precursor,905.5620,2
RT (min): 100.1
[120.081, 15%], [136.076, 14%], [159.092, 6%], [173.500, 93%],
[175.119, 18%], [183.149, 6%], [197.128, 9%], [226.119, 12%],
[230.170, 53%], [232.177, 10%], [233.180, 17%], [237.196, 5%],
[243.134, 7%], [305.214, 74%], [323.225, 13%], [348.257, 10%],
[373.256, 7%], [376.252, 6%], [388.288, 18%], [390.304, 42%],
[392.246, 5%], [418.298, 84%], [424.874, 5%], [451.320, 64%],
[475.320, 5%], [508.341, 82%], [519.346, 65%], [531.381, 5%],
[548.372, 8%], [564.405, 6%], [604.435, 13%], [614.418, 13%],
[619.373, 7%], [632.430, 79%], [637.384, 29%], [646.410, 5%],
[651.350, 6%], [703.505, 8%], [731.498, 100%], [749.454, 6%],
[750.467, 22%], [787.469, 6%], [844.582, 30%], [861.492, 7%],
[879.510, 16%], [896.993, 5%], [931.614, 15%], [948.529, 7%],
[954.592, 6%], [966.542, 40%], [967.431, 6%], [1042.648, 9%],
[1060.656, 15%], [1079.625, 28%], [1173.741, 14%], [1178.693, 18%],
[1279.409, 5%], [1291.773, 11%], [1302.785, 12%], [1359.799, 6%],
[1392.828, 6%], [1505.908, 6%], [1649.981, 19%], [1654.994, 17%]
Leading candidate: [TMTpro]-LTLVISELEGK[TMTpro] (0.99)
Precursor error: -0.8 ppm | Matched intensity: 68% | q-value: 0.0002 | Order not shown by the fragments: none
Labelled peaks: y1 (451.320) | y2 (508.341) | y3 (637.384) | y4 (750.467) | y5 (879.510) | y6 (966.542) | y7 (1079.625) | y8 (1178.693) | y9 (1291.773) | y10 (1392.828) | b1 (418.298) | b2 (519.346) | b3 (632.430) | b4 (731.498) | b5 (844.582) | b6 (931.614) | b7 (1060.656) | b8 (1173.741) | b9 (1302.785) | b10 (1359.799) | y3-H2O (619.373) | y5-H2O (861.492) | y6-H2O (948.529) | b3-H2O (614.418) | b7-H2O (1042.648) | a1 (390.304) | a3 (604.435) | a4 (703.505) | internal-EL (243.134) | whole tag (305.214)

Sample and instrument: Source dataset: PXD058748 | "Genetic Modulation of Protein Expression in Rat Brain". Organism: Rattus norvegicus. Sample details: material: whole brain. The enzyme used for digestion was trypsin. Note that the data were acquired on Orbitrap Fusion with HCD fragmentation.